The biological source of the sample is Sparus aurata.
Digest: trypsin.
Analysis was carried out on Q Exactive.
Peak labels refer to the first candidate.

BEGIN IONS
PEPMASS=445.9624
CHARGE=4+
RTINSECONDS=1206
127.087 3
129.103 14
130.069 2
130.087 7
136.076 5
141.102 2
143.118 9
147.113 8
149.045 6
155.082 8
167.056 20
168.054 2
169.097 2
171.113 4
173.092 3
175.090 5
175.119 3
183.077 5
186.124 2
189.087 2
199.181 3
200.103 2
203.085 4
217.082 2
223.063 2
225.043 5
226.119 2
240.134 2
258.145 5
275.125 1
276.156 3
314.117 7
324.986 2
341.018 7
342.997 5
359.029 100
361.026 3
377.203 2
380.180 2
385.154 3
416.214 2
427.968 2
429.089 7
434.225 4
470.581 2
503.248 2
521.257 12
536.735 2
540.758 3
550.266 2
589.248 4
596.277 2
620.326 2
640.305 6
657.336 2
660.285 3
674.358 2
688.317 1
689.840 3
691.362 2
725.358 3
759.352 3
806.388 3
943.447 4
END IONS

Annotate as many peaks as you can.
y1-H2O+: 129.10
y2-NH3++: 130.07
y1-NH3+: 130.09
y1+: 147.11
a2+: 173.09
b2-H2O+: 183.08
y2-H2O+: 258.15
y2+: 276.16
b3-H2O+: 314.12
y3+: 377.20
b4-H2O+: 385.15
y4-H2O+: 416.21
y4+: 434.23
y5-H2O+: 503.25
y5+: 521.26
b10-H2O++: 536.74
y10++: 540.76
y11-NH3++: 596.28
y6+: 620.33
y12++: 640.31
y13++: 689.84
y7+: 691.36
y14++: 725.36
y8+: 806.39
y9+: 943.45

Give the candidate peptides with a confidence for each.
EAMAVAQHHDAVSGTEK
Certainty: 0.99

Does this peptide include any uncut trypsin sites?
No, none.

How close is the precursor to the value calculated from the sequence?
Using the theoretical m/z of 445.9625, one obtains an error of -0.3 ppm.